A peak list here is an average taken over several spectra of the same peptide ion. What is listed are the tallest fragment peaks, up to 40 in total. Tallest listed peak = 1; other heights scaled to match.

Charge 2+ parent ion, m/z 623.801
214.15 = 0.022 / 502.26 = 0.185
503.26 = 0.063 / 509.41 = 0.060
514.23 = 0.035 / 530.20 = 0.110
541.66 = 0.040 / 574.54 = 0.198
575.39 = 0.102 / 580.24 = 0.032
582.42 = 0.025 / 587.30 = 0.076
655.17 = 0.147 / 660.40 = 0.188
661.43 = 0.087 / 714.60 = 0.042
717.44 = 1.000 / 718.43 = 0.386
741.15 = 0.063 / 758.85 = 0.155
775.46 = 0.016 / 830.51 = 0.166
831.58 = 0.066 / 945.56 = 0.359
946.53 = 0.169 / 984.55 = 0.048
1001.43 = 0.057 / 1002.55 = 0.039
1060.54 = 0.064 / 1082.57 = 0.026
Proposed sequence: WDDIGGLDEVK - almost certain, 99%
PTMs: none
Molecular formula: C55H83N13O20
Theoretical neutral mass: 1245.5877 Da
Share of listed intensity explained: 74%
Stretches of unproven order: G6-E9, V10-K11
Fragment annotation: y7+ 717.44, y7+ iso1 718.43, y9+ 945.56, y6+ 660.40, a4+ 502.26, y9+ iso1 946.53, y8+ 830.51, b4+ 530.20, y6+ iso1 661.43, b5+ 587.30, y8+ iso1 831.58, y10+ 1060.54, b9+ 1001.43, b9+ iso1 1002.55, b10-H2O+ 1082.57

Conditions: This sample is of Plasmodium falciparum origin. Fragmentation method: CID. Expect fragment mass errors of up to 0.5 m/z.